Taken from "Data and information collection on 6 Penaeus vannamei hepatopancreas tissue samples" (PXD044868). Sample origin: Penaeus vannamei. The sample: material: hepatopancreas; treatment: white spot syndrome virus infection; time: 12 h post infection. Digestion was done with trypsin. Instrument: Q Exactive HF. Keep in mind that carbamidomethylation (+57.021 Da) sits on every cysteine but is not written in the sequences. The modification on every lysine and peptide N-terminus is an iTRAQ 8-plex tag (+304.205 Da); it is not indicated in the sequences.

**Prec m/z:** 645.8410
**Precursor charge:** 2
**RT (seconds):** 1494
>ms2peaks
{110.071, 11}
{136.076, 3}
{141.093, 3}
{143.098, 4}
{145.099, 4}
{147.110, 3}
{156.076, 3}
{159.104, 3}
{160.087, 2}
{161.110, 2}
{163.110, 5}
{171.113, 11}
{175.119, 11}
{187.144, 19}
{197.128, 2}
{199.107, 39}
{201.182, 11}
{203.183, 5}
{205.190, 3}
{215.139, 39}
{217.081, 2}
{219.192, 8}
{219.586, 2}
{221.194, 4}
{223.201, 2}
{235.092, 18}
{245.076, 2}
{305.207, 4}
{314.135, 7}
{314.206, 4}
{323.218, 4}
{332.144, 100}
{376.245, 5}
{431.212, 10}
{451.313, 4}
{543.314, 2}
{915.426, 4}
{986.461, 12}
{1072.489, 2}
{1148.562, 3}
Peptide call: AGGVMAGMHR
ID confidence: tentative
Next best: none
Interpreted peaks: {"175.119": "y1", "915.426": "y9", "376.245": "b1", "110.071": "immonium H"}